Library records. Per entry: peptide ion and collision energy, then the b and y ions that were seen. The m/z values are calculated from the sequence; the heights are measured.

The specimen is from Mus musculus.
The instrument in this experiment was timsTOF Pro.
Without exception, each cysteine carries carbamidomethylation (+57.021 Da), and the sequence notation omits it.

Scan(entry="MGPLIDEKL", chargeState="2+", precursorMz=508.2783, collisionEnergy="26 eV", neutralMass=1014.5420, ions={
    389.239: (10.23, "y3"),
    504.266: (100.00, "y4"),
    617.350: (76.12, "y5"),
    627.317: (26.15, "b6"),
    730.435: (48.85, "y6"),
    756.360: (47.73, "b7"),
    827.487: (25.00, "y7"),
    884.509: (56.84, "y8")
})

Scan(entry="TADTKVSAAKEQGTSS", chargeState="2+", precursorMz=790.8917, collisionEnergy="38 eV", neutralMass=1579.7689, ions={
    389.167: (28.56, "b4"),
    517.262: (58.94, "b5"),
    616.330: (61.62, "b6"),
    703.362: (100.00, "b7"),
    736.347: (45.53, "y7"),
    774.399: (47.31, "b8"),
    807.384: (49.10, "y8"),
    845.436: (49.10, "b9"),
    878.421: (51.81, "y9"),
    965.453: (92.87, "y10"),
    1064.522: (35.72, "y11")
})

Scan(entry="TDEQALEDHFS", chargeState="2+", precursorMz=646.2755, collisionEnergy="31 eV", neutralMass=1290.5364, ions={
    346.124: (65.14, "b3"),
    390.177: (42.29, "y3"),
    474.183: (40.58, "b4"),
    505.204: (36.57, "y4"),
    545.220: (36.57, "b5"),
    634.247: (69.73, "y5"),
    658.304: (91.41, "b6"),
    747.331: (93.16, "y6"),
    818.368: (100.00, "y7"),
    946.427: (30.86, "y8"),
    1039.433: (24.57, "b9"),
    1075.469: (30.86, "y9")
})

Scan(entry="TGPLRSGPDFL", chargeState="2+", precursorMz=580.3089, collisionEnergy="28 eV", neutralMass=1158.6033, ions={
    369.213: (15.31, "b4"),
    394.197: (7.60, "y3"),
    491.250: (27.98, "y4"),
    525.314: (37.23, "b5"),
    548.271: (11.57, "y5"),
    612.346: (13.44, "b6"),
    635.304: (19.71, "y6"),
    669.368: (33.15, "b7"),
    766.421: (12.01, "b8"),
    791.405: (28.74, "y7"),
    881.448: (100.00, "b9"),
    904.489: (19.60, "y8"),
    1001.541: (21.25, "y9"),
    1028.516: (25.12, "b10"),
    1058.563: (11.35, "y10")
})

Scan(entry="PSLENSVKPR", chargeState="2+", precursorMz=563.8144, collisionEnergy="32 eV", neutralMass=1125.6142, ions={
    298.176: (51.12, "b3"),
    400.267: (100.00, "y3"),
    427.219: (52.59, "b4"),
    499.335: (7.41, "y4"),
    541.262: (32.59, "b5"),
    586.367: (71.09, "y5"),
    628.294: (34.08, "b6"),
    700.410: (34.08, "y6"),
    727.362: (50.39, "b7"),
    829.453: (53.32, "y7"),
    942.537: (14.82, "y8"),
    1029.569: (56.30, "y9")
})

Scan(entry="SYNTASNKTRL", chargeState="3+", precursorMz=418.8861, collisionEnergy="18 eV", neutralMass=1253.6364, ions={
    359.714: (21.39, "y6^2"),
    365.146: (14.81, "b3"),
    389.251: (12.61, "y3"),
    395.233: (20.10, "y7^2"),
    445.756: (56.69, "y8^2"),
    466.193: (7.31, "b4"),
    502.778: (100.00, "y9^2"),
    517.346: (17.92, "y4"),
    584.309: (47.90, "y10^2"),
    624.262: (8.78, "b6"),
    631.389: (24.87, "y5"),
    718.421: (19.20, "y6"),
    789.458: (17.19, "y7"),
    890.505: (9.87, "y8"),
    1004.548: (4.75, "y9")
})

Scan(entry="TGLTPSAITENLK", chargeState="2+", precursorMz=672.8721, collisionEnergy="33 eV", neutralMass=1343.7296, ions={
    373.208: (100.00, "b4"),
    374.240: (85.16, "y3"),
    503.282: (13.51, "y4"),
    604.330: (70.26, "y5"),
    717.414: (93.26, "y6"),
    788.451: (35.13, "y7"),
    875.483: (66.21, "y8"),
    972.536: (82.42, "y9"),
    1073.584: (83.79, "y10")
})

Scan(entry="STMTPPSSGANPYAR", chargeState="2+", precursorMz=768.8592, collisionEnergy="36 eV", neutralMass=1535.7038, ions={
    320.127: (52.44, "b3"),
    421.175: (67.97, "b4"),
    506.272: (67.97, "y4"),
    620.315: (63.09, "y5"),
    702.313: (38.84, "b7"),
    748.374: (53.42, "y7"),
    789.345: (97.07, "b8"),
    922.438: (39.79, "y9"),
    1019.490: (100.00, "y10"),
    1031.446: (51.46, "b11")
})

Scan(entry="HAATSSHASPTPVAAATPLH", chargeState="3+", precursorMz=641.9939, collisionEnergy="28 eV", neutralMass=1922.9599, ions={
    346.659: (40.26, "b7^2"),
    366.214: (72.71, "y3"),
    381.188: (37.01, "b4"),
    382.178: (90.92, "b8^2"),
    425.694: (75.34, "b9^2"),
    438.751: (85.06, "y9^2"),
    467.261: (33.76, "y4"),
    468.220: (35.72, "b5"),
    474.220: (30.52, "b10^2"),
    489.274: (52.59, "y10^2"),
    524.744: (98.05, "b11^2"),
    537.801: (40.92, "y11^2"),
    538.298: (52.59, "y5"),
    555.252: (55.18, "b6"),
    573.270: (31.18, "b12^2"),
    581.317: (51.95, "y12^2"),
    609.336: (50.63, "y6"),
    616.835: (37.67, "y13^2"),
    622.805: (99.37, "b13^2"),
    658.323: (100.00, "b14^2"),
    680.373: (58.45, "y7"),
    692.311: (95.46, "b7"),
    693.842: (7.14, "b15^2"),
    729.360: (53.91, "b16^2"),
    763.348: (31.18, "b8"),
    772.397: (36.35, "y16^2"),
    779.441: (18.84, "y8"),
    779.884: (38.96, "b17^2"),
    822.921: (37.67, "y17^2"),
    828.410: (26.61, "b18^2"),
    850.380: (64.31, "b9"),
    858.439: (68.85, "y18^2"),
    876.494: (43.51, "y9"),
    884.952: (26.61, "b19^2"),
    893.958: (36.35, "y19^2"),
    977.541: (27.27, "y10"),
    1048.481: (18.84, "b11"),
    1074.594: (20.13, "y11")
})

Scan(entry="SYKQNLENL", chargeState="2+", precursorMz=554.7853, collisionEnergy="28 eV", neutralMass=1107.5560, ions={
    375.187: (37.50, "y3"),
    379.198: (48.07, "b3"),
    507.256: (36.55, "b4"),
    602.314: (47.12, "y5"),
    621.299: (44.24, "b5"),
    730.373: (44.24, "y6"),
    734.383: (58.64, "b6"),
    858.468: (88.48, "y7"),
    863.426: (100.00, "b7"),
    977.469: (44.24, "b8")
})

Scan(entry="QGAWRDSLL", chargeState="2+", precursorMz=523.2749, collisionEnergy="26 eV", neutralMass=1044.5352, ions={
    443.204: (70.95, "b4"),
    599.305: (48.39, "b5"),
    603.346: (56.98, "y5"),
    714.332: (100.00, "b6"),
    789.425: (70.95, "y6"),
    801.364: (81.74, "b7"),
    860.462: (63.43, "y7"),
    914.448: (41.94, "b8"),
    917.484: (91.41, "y8")
})